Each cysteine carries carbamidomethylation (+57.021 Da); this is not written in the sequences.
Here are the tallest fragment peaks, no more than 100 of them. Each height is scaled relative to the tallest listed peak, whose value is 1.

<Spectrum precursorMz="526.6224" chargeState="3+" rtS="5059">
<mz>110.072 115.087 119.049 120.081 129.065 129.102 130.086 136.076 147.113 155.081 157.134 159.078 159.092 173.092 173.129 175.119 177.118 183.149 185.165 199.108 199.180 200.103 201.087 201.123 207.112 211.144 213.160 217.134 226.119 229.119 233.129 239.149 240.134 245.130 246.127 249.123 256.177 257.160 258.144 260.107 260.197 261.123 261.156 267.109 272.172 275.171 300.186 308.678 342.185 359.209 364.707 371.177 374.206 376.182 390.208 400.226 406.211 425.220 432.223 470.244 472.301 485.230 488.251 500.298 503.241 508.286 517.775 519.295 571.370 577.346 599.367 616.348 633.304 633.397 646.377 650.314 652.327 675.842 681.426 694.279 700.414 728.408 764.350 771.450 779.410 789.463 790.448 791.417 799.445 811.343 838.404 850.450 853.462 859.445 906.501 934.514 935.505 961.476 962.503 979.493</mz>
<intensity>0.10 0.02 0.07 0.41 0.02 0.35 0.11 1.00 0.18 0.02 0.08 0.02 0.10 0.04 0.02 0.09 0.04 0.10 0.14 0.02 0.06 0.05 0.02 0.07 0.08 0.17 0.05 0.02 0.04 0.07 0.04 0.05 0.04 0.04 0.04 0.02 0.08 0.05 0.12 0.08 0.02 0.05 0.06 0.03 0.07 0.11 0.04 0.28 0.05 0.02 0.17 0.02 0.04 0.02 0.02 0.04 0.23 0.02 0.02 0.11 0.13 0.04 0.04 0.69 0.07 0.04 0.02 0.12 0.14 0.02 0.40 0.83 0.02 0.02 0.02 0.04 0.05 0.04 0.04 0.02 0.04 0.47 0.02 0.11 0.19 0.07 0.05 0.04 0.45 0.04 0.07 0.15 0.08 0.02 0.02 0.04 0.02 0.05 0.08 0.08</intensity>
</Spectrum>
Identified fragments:
y(1): 147.113
y(2): 275.171
y(3): 406.211
y(4): 519.295
y(5): 616.348
y(5)^2: 308.678
y(6): 779.410
y(6)^2: 390.208
y(7): 850.450
y(8): 979.493
b(2): 256.177
b(3)^2: 177.118
b(4): 500.298
b(5): 599.367
b(5)^2: 300.186
b(6): 728.408
b(6)^2: 364.707
b(7): 799.445
b(7)^2: 400.226
b(8): 962.503
y(1)-18: 129.102
y(1)-17: 130.086
y(2)-18: 257.160
y(2)-17: 258.144
y(8)-18: 961.476
b(2)-17: 239.149
b(2)-17^2: 120.081
a(4): 472.301
a(5): 571.370
a(6): 700.414
a(7): 771.450
a(8): 934.514
int. EA-28: 173.092
int. PL-28: 183.149
int. EA: 201.087
int. VE-28: 201.123
int. PL: 211.144
int. PF-28: 217.134
int. VE: 229.119
int. YP-28: 233.129
int. PF: 245.130
int. MQ: 260.107
int. YP: 261.123
int. PLM: 342.185
int. YPL: 374.206
int. PLMQ: 470.244
imm. Y: 136.076
Shortlist:
1. RVPFVEAYPLMQK: 99%
Elemental formula: C74H116N18O18S
Theoretical neutral mass: 1576.8436 Da
Bond coverage: 11 of 12
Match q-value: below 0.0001
Neutral mass: 1576.845 Da

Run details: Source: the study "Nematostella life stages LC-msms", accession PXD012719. Taxon: Nematostella vectensis. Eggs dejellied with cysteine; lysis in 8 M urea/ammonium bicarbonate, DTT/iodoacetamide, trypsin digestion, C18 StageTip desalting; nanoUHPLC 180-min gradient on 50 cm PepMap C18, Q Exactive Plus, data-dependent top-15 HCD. The protease here was trypsin. Fragmentation | HCD.